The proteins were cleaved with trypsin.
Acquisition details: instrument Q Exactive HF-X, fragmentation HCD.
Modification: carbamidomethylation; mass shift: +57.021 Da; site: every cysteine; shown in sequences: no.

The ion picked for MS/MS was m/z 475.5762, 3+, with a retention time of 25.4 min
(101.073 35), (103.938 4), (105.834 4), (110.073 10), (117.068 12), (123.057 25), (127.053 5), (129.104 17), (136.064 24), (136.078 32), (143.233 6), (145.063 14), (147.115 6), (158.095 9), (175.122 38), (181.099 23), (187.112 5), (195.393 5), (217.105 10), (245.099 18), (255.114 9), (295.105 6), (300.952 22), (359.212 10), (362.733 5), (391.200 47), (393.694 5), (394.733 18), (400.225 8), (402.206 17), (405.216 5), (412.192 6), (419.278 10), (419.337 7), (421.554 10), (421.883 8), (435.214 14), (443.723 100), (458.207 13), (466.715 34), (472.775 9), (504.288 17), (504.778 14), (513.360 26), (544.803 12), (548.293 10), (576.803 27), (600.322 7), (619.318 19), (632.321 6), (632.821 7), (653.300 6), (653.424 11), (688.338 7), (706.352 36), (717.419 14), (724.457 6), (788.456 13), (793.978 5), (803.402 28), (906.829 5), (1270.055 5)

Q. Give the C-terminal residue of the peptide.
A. It is arginine (R).

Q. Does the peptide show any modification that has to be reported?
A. Yes (oxidation on M10).

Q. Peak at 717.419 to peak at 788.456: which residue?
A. The gap equals 71.037 and corresponds to alanine (A), which has a residue mass of 71.037.

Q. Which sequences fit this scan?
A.
- GSQGSGYAGM(ox)PIKR: 99%

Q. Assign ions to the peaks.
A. 175.12 (y1), 101.07 (immonium Q), 136.08 (immonium Y), 576.80 (y11++), 513.36 (y4), 394.73 (y7++), 717.42 (y6), 504.78 (y9++), 145.06 (b2), 788.46 (y7), 117.07 (a2), 544.80 (y11-CH4SO++), 653.42 (y6-CH4SO), 548.29 (y10++), 359.21 (y6++), 255.11 (b3-H2O), 472.78 (y9-CH4SO++), 158.10 (y1-NH3), 632.82 (y12-NH3++ isotope), 632.32 (y12-NH3++), 724.46 (y7-CH4SO), 362.73 (y7-CH4SO++), 127.05 (b2-H2O)
Probably co-isolated: M(ox)PSDISER [z=2] - 245.10 (b2), 391.20 (y3), 504.29 (y4), 619.32 (y5), 706.35 (y6), 803.40 (y7)